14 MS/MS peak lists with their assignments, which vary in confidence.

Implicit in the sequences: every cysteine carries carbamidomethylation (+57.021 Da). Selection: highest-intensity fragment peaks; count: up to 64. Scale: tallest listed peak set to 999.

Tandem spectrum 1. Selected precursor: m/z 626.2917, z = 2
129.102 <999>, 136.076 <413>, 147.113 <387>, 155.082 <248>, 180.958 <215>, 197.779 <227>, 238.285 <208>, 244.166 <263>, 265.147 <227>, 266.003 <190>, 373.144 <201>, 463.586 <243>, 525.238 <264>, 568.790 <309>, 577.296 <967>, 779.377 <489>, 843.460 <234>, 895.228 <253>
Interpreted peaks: -
Best hit: no peptide assigned

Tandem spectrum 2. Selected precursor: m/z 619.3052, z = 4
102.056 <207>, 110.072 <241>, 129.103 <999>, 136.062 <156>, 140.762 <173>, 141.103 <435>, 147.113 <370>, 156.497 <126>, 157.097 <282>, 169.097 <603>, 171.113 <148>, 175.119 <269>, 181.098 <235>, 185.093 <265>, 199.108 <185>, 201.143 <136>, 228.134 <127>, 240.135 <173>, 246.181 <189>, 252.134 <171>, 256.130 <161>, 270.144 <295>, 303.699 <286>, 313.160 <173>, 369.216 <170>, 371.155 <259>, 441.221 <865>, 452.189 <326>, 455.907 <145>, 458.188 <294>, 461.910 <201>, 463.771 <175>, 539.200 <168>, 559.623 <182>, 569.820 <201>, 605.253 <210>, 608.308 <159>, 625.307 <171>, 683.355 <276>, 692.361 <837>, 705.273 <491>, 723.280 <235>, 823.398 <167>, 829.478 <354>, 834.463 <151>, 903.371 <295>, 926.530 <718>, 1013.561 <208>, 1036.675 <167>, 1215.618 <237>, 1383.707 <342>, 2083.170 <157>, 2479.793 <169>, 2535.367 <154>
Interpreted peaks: [(147.113, "y(1)+ +K"), (246.181, "y(2)+ +V"), (829.478, "y(7)+"), (926.530, "y(8)+ +P"), (463.771, "y(8)++"), (1013.561, "y(9)+ +S"), (1215.618, "y(11)+ +SD"), (608.308, "y(11)++"), (1383.707, "y(13)+ +PA"), (692.361, "y(13)++"), (461.910, "y(13)+++"), (539.200, "b(4)+"), (723.280, "b(6)+ +PS"), (129.103, "y(1)-H2O+"), (683.355, "y(13)-H2O++"), (313.160, "b(3)-H3PO4+"), (441.221, "b(4)-H3PO4+"), (625.307, "b(6)-H3PO4+"), (705.273, "b(6)-H2O+"), (823.398, "b(8)-H3PO4+"), (903.371, "b(8)-H2O+"), (452.189, "b(8)-H2O++"), (141.103, "int. PA-CO"), (157.097, "int. PS-CO"), (169.097, "int. PA"), (171.113, "int. AV"), (181.098, "int. PT-H2O"), (185.093, "int. PS"), (199.108, "int. PT"), (252.134, "int. PTA-H2O"), (256.130, "int. PAS"), (270.144, "int. PTA"), (369.216, "int. PTAV"), (371.155, "int. PASD"), (458.188, "int. PASDS"), (102.056, "Imm-E")]
Best hit: RS[Phospho]SQPSPTAVPASDSPPTKQEVK
Assignment confidence: 55%
Competing matches: RSS[Phospho]QPSPTAVPASDSPPTKQEVK, 45%
Source protein: MAP7 domain-containing protein 1 (MAP7D1, Q3KQU3); Protein's organism: Homo sapiens

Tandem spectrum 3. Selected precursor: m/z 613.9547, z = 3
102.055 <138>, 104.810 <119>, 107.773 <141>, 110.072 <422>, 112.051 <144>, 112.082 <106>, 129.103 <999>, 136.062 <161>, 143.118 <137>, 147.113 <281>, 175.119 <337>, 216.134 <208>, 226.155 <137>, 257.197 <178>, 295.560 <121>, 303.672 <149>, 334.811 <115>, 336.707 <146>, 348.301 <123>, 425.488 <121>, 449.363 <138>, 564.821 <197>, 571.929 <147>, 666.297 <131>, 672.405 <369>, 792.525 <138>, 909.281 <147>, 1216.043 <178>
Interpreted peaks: -
Best hit: not identified

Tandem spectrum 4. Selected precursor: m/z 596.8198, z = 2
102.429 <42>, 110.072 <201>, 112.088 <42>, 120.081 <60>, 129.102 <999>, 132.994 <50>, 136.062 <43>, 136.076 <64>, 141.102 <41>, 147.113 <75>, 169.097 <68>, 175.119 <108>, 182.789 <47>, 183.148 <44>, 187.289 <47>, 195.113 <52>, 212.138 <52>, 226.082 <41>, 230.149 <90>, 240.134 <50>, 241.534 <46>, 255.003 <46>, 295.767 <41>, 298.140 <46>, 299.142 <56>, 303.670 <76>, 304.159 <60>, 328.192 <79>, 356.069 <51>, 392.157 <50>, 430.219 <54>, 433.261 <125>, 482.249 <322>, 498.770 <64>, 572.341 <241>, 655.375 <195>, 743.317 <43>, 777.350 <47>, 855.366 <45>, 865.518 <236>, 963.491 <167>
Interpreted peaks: -
Best hit: none found

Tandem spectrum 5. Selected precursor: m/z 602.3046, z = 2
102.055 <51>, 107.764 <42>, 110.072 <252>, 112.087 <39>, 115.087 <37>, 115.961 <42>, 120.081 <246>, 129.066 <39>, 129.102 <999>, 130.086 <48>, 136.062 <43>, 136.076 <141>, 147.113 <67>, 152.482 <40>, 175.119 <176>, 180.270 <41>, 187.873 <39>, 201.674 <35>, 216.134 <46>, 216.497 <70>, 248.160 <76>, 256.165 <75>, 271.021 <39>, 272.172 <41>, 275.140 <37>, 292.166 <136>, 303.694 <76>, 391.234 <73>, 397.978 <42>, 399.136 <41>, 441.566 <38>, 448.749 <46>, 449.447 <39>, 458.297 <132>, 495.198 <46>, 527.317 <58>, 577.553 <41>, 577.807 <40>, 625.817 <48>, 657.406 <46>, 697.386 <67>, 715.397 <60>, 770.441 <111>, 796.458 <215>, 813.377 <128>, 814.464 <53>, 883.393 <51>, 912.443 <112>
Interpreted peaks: [(147.113, "y(1)+ +K"), (248.160, "y(2)+ +T"), (458.297, "y(4)+ +PL"), (813.377, "y(7)+ +STS[Phospho]"), (912.443, "y(8)+ +V"), (292.166, "b(2)+ +YK"), (391.234, "b(3)+ +V"), (129.102, "y(1)-H2O+"), (130.086, "y(1)-NH3+"), (527.317, "y(5)-H3PO4+"), (715.397, "y(7)-H3PO4+"), (814.464, "y(8)-H3PO4+"), (275.140, "b(2)-NH3+"), (136.076, "Imm-Y")]
Best hit: YKVSTS[Phospho]PLTK
Assignment confidence: 90%
Competing matches: -
Modified residues: phosphorylation on S6; Monoisotopic mass: 1202.5948 Da; Precursor error: -0.1 ppm; Source protein: Thioredoxin-related transmembrane protein 2 (TMX2, Q9Y320); Protein's organism: Homo sapiens; Order not fixed by the main ion series: Y1-K2, S4-S6, P7-L8

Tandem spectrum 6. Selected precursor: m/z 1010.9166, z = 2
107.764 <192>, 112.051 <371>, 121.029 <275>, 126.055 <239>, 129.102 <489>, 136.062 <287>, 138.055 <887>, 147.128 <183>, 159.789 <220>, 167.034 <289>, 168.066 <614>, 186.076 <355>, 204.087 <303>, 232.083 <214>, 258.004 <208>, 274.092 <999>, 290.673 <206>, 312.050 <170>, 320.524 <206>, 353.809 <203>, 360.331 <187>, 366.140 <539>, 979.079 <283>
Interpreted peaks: -
Best hit: unknown

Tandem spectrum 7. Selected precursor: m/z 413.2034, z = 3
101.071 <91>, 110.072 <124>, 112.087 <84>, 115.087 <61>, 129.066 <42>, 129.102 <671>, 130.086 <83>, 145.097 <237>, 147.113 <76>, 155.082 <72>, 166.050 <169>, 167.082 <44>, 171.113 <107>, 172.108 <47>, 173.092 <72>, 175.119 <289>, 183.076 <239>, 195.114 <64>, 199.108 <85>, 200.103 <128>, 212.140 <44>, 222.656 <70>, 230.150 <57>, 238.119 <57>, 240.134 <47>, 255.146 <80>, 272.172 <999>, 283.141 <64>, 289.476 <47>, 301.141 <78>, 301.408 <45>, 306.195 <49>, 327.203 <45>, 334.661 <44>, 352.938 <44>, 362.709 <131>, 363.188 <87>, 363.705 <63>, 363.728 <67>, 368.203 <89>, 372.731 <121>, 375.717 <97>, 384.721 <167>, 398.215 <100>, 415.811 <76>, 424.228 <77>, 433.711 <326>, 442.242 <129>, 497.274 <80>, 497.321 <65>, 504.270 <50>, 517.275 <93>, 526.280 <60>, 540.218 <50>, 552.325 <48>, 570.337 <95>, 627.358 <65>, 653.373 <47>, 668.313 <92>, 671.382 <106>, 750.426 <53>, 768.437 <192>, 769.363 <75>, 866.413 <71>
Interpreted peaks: [(175.119, "y(1)+ +R"), (272.172, "y(2)+ +P"), (540.218, "y(4)+ +TS[Phospho]"), (668.313, "y(5)+ +K"), (334.661, "y(5)++"), (769.363, "y(6)+ +T"), (866.413, "y(7)+ +P"), (433.711, "y(7)++"), (200.103, "b(2)+ +AQ"), (255.146, "y(2)-NH3+"), (442.242, "y(4)-H3PO4+"), (570.337, "y(5)-H3PO4+"), (671.382, "y(6)-H3PO4+"), (768.437, "y(7)-H3PO4+"), (384.721, "y(7)-H3PO4++"), (183.076, "b(2)-NH3+"), (283.141, "b(3)-H2O+"), (172.108, "a(2)+"), (145.097, "int. TA-CO"), (155.082, "int. TA-H2O"), (171.113, "int. PT-CO"), (173.092, "int. TA"), (199.108, "int. PT"), (212.140, "int. TK-H2O"), (230.150, "int. TK"), (327.203, "int. PTK"), (101.071, "Imm-Q"), (112.087, "Imm-R-NH3")]
Best hit: AQTAPTKTS[Phospho]PR
Assignment confidence: 90%
Competing matches: AQTAPTKT[Phospho]SPR, 10%
Modified residues: phosphorylation on S9; Monoisotopic mass: 1236.5864 Da; Precursor error: +1.6 ppm; Source protein: E3 ubiquitin-protein ligase TRIP12 (TRIP12, Q14669); Protein's organism: Homo sapiens; Order not fixed by the main ion series: A1-Q2, T3-A4, T8-S9

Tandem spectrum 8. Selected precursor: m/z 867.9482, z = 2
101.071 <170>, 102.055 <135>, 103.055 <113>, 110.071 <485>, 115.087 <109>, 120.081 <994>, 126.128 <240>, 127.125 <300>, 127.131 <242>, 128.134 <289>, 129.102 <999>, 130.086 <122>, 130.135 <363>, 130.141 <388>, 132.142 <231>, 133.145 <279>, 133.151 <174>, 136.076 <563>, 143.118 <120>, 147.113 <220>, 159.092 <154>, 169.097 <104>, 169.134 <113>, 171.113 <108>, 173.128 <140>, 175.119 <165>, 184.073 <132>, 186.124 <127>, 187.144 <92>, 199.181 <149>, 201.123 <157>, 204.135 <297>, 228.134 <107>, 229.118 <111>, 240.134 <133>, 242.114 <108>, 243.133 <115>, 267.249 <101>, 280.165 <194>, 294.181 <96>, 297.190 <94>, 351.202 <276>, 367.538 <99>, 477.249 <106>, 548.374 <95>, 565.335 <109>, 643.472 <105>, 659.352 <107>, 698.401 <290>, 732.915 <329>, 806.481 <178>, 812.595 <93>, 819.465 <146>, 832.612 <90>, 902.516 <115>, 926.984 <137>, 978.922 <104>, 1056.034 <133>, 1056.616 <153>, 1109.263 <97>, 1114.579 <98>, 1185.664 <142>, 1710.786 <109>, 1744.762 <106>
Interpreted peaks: [(147.113, "y(1)+ +K"), (204.135, "y(2)+ +G"), (351.202, "y(3)+ +F"), (565.335, "y(5)+ +TL"), (806.481, "y(7)+ +LQ"), (1056.616, "y(9)+ +HI"), (1185.664, "y(10)+ +E"), (698.401, "y(12)++ +PL"), (129.102, "y(1)-H2O+"), (130.086, "y(1)-NH3+"), (186.124, "y(2)-H2O+"), (732.915, "y(13)-H3PO4++"), (242.114, "b(3)-H3PO4+"), (477.249, "int. PLEH"), (101.071, "Imm-Q"), (102.055, "Imm-E"), (110.071, "Imm-H"), (120.081, "Imm-F")]
Best hit: TAS[Phospho]PLEHILQTLFGK
Assignment confidence: 90%
Competing matches: T[Phospho]ASPLEHILQTLFGK, 5%
Modified residues: phosphorylation on S3; Monoisotopic mass: 1733.8753 Da; Precursor error: +3.7 ppm; Source protein: Death-inducer obliterator 1 (DIDO1, Q9BTC0); Protein's organism: Homo sapiens; Order not fixed by the main ion series: T1-S3, P4-L5, H7-I8, L9-Q10, T11-L12

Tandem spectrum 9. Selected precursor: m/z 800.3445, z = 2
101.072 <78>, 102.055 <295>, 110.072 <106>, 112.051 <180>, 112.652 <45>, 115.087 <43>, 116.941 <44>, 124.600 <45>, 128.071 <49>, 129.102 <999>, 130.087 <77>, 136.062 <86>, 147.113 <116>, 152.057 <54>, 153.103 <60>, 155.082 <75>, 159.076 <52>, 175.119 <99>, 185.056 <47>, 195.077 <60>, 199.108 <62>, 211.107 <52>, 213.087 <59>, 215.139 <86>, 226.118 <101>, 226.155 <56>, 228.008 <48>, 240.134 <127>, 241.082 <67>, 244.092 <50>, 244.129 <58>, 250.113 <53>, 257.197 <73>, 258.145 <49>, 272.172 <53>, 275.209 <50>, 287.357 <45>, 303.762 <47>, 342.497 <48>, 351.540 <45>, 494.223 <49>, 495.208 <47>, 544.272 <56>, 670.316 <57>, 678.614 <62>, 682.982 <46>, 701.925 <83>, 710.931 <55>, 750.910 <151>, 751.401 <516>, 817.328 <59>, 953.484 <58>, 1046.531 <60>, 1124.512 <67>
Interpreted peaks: -
Best hit: unassigned

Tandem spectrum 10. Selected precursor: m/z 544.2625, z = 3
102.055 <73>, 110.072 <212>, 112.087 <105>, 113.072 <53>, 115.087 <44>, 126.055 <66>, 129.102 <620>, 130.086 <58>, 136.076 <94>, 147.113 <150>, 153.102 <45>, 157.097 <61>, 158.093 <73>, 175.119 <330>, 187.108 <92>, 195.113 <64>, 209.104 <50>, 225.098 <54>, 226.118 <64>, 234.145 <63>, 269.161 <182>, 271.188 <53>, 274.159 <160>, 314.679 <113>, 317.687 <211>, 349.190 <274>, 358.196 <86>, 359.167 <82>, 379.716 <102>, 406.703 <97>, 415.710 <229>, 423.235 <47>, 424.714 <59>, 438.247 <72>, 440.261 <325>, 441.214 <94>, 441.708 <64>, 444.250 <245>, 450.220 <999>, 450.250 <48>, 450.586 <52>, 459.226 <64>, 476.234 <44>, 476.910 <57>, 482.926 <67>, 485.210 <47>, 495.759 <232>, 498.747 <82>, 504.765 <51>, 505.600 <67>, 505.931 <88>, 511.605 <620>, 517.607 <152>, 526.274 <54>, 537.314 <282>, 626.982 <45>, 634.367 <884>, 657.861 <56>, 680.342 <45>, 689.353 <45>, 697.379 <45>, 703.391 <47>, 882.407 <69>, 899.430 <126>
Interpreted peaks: -
Best hit: no peptide assigned

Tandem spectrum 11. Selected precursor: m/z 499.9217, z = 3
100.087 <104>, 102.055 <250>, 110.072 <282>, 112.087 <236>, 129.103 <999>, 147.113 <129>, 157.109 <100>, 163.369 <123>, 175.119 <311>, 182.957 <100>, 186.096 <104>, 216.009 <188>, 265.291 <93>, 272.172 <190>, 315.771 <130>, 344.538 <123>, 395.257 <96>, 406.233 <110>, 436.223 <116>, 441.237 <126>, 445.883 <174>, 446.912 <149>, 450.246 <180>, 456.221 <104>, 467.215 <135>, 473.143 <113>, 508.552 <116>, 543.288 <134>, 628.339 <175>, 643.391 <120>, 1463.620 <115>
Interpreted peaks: -
Best hit: unassigned

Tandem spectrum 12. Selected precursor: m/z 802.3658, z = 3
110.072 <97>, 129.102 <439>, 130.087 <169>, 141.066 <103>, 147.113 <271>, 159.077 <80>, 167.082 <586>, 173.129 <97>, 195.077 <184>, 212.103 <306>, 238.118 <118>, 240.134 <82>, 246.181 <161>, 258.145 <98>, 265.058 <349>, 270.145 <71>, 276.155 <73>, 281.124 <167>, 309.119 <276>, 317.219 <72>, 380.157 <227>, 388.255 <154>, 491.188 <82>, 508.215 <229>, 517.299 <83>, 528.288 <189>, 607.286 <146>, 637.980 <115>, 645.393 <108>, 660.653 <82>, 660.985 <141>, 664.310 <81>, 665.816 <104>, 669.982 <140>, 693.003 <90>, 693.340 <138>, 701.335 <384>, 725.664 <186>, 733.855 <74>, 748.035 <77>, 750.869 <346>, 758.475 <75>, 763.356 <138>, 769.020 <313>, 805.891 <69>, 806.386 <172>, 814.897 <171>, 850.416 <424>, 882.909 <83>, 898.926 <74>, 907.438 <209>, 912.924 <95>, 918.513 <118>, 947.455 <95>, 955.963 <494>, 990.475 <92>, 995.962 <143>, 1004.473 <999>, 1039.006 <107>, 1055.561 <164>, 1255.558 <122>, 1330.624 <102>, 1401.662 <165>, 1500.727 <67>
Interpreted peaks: -
Best hit: no confident match

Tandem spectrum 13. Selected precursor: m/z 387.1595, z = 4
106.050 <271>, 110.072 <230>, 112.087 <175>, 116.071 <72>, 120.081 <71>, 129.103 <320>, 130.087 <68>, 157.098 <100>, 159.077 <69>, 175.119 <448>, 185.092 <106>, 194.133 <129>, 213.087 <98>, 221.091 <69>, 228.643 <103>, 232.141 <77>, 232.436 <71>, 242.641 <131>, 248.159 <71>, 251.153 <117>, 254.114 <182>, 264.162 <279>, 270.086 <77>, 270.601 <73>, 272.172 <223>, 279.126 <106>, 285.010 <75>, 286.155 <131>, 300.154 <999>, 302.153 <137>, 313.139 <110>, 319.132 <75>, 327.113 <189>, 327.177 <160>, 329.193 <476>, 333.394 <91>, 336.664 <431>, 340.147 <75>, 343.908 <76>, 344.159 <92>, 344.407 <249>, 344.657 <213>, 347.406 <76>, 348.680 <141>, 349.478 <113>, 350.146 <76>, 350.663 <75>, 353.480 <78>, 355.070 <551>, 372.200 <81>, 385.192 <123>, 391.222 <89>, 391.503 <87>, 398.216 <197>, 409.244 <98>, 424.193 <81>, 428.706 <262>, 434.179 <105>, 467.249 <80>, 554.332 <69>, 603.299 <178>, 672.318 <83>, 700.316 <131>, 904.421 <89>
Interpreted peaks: -
Best hit: no peptide assigned

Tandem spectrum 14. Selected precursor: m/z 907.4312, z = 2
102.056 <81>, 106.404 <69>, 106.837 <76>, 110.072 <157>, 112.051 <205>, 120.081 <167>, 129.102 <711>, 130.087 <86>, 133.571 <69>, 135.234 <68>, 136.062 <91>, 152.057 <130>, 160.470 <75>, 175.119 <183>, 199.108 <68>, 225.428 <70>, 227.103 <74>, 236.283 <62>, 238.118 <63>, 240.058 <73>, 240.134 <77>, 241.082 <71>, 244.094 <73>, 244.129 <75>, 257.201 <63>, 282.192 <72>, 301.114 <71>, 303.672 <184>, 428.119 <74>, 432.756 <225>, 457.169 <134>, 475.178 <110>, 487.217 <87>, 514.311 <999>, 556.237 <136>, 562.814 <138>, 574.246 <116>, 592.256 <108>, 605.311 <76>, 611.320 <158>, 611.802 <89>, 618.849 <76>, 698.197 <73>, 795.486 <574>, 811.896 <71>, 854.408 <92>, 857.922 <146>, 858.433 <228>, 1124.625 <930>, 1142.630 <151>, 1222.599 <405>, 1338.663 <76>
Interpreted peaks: -
Best hit: no reliable match

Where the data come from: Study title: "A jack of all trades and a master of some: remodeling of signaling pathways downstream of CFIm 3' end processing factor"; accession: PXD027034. organism=Homo sapiens. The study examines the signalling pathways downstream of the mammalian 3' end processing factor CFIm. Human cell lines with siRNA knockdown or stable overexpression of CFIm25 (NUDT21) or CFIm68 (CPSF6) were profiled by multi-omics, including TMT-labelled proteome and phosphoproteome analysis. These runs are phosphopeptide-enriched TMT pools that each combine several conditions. The instrument was Q Exactive HF.